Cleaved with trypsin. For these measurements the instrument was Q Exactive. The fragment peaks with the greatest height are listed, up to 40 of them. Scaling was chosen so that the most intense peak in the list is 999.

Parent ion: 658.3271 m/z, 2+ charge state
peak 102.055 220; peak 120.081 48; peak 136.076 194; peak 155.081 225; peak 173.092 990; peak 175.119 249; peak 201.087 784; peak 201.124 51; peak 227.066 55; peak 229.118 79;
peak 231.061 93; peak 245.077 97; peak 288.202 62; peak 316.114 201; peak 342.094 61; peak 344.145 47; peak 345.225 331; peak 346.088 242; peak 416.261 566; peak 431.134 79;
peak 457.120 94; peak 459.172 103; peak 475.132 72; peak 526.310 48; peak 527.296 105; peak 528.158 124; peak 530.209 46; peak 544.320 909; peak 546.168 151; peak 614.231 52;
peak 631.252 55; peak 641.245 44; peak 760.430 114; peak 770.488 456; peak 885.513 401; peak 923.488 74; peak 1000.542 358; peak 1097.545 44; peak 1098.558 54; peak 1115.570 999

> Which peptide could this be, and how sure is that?
* AEDDDLLQAGLR (very strong)

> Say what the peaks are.
102.055 imm(E)
173.092 a2
175.119 y1
201.087 b2
201.124 int(DL-CO)
227.066 int(ED-H2O)
229.118 int(DL)
231.061 int(DD)
245.077 int(ED)
288.202 y2
316.114 b3
344.145 int(DDL)
345.225 y3
346.088 int(DDD)
416.261 y4
459.172 int(DDDL)
475.132 int(EDDD)
527.296 y5-NH3
528.158 b5-H2O
544.320 y5
546.168 b5
641.245 b6-H2O
770.488 y7
885.513 y8
1000.542 y9
1115.570 y10

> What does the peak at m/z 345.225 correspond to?
The ion y3 gives the peak at m/z 345.225; it corresponds to the last 3 residues (GLR), charge 1+.

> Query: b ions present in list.
b2, b3 and b5.

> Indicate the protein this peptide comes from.
Adenosine kinase (F7D13_08790, A0ABX6EHK6, Methylocystis rosea), residues 21 to 32; the same sequence is also encoded elsewhere (other genes: 1).

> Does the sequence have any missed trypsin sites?
It has none.